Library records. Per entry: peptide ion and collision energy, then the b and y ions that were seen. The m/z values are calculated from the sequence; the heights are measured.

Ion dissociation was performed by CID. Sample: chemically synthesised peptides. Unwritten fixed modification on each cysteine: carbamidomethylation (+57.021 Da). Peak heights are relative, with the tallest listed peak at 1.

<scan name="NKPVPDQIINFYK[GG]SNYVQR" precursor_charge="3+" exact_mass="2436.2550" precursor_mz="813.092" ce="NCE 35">
<mass>243.145 303.178 340.198 390.206 402.246 439.266 446.748 503.290 504.765 536.319 560.311 565.309 586.296 633.846 651.346 659.831 679.352 715.377 716.852 766.384 773.394 779.405 829.936 836.446 879.962 892.489 893.965 936.984 951.479 1005.573 1008.522 1018.515 1049.539 1068.050 1119.616 1132.079 1171.585 1266.684 1318.654 1429.747 1432.697 1545.781 1658.865 1786.923</mass>
<intensity>0.09 0.12 0.02 0.02 0.22 0.20 0.03 0.02 0.13 0.02 0.03 0.22 0.26 0.12 0.12 0.20 0.32 0.07 0.30 1.00 0.13 0.08 0.03 0.34 0.15 0.21 0.14 0.04 0.02 0.25 0.47 0.22 0.10 0.23 0.15 0.33 0.30 0.12 0.11 0.14 0.20 0.06 0.01 0.02</intensity>
<ann>"b2" "y2" "b3" "b7^2+" "y3" "b4" "b8^2+" "b9^2+" "y7^2+" "b5" "b10^2+" "y4" "y8^2+" "b11^2+" "b6" "y9^2+" "y5" "b12^2+" "y10^2+" "y6" "y11^2+" "b7" "y12^2+" "b13^2+" "b14^2+" "b8" "y13^2+" "b15^2+" "y14^2+" "b9" "y7" "b16^2+" "y16^2+" "b17^2+" "b10" "b18^2+" "y8" "b11" "y9" "b12" "y10" "y11" "y12" "y13"</ann>
</scan>

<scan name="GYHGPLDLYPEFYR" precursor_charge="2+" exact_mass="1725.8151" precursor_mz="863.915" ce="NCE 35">
<mass>338.182 358.151 415.172 485.251 494.250 512.225 608.306 614.293 625.309 656.832 685.343 711.346 740.336 753.872 776.859 835.404 853.420 874.409 987.493 1016.484 1102.520 1113.536 1215.604 1242.579 1312.657 1369.679 1389.647 1506.738 1552.711</mass>
<intensity>0.03 0.10 0.13 0.15 0.02 0.02 0.02 0.04 0.04 0.06 0.04 0.44 0.23 1.00 0.05 0.21 0.09 0.17 0.35 0.33 0.15 0.03 0.04 0.10 0.52 0.69 0.04 0.01 0.04</intensity>
<ann>"y2" "b3" "b4" "y3" "y7^2+" "b5" "y9^2+" "y4" "b6" "y10^2+" "y11^2+" "y5" "b7" "y12^2+" "b13^2+" "y13^2+" "b8" "y6" "y7" "b9" "y8" "b10" "y9" "b11" "y10" "y11" "b12" "y12" "b13"</ann>
</scan>

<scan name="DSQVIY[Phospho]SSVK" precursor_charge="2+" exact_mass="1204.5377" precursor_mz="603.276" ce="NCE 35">
<mass>246.181 331.125 332.141 333.213 388.683 420.245 430.193 502.247 543.277 545.763 663.275 776.359 786.307 873.339 875.427 960.371 1059.439</mass>
<intensity>0.01 0.18 0.01 0.01 0.02 0.10 0.44 0.15 0.25 0.03 0.59 1.00 0.07 0.01 0.49 0.01 0.02</intensity>
<ann>"y2" "b3" "y5^2+" "y3" "y6^2+" "y4" "b4" "y8^2+" "b5" "y9^2+" "y5" "y6" "b6" "b7" "y7" "b8" "b9"</ann>
</scan>

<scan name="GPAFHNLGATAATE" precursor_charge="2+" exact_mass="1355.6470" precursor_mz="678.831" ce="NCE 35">
<mass>226.119 249.108 320.145 373.187 391.182 433.219 483.743 492.230 510.246 519.262 554.780 563.267 566.275 605.304 620.289 624.289 650.320 733.373 737.373 794.394 847.416 865.432 966.479 984.474 1037.516 1108.553 1209.601</mass>
<intensity>0.02 0.13 0.05 0.08 0.05 0.02 0.02 0.18 0.15 0.11 0.24 0.13 0.07 1.00 0.12 0.10 0.21 0.03 0.11 0.08 0.05 0.34 0.18 0.09 0.23 0.35 0.02</intensity>
<ann>"b3" "y2" "y3" "b4" "y4" "b9^2+" "b10^2+" "y5" "b5" "b11^2+" "b12^2+" "y6" "y11^2+" "b13^2+" "y7" "b6" "y13^2+" "y8" "b7" "b8" "y9" "b9" "b10" "y10" "b11" "b12" "b13"</ann>
</scan>

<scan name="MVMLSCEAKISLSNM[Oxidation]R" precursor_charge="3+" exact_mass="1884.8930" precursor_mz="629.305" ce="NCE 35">
<mass>231.116 318.660 362.157 418.718 436.197 475.241 482.766 518.284 523.229 525.743 562.273 582.806 636.313 662.821 682.343 706.337 722.303 723.345 725.859 762.879 828.399 836.429 851.346 856.398 877.934 922.383 1050.478</mass>
<intensity>0.07 0.02 0.04 0.01 0.06 0.03 0.04 0.03 0.21 0.06 0.03 0.08 0.06 0.05 0.04 0.21 0.05 0.14 0.04 0.23 1.00 0.04 0.04 0.01 0.12 0.03 0.06</intensity>
<ann>"b2" "y5^2+" "b3" "y7^2+" "y3" "b4" "y8^2+" "y9^2+" "y4" "b9^2+" "b5" "y10^2+" "y5" "y11^2+" "b12^2+" "y12^2+" "b6" "y6" "b13^2+" "y13^2+" "y14^2+" "y7" "b7" "b15^2+" "y15^2+" "b8" "b9"</ann>
</scan>

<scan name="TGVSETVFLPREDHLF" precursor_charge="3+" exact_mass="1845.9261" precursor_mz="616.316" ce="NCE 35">
<mass>258.145 345.177 457.230 474.219 513.772 587.306 636.840 687.364 751.886 784.889 795.402 841.431 844.936 873.446 913.453</mass>
<intensity>0.07 0.01 0.04 0.01 0.06 0.07 0.07 0.18 0.15 0.04 1.00 0.01 0.42 0.12 0.04</intensity>
<ann>"b3" "b4" "y7^2+" "b5" "y8^2+" "y9^2+" "y10^2+" "y11^2+" "y12^2+" "b14^2+" "y13^2+" "b15^2+" "y14^2+" "y15^2+" "y7"</ann>
</scan>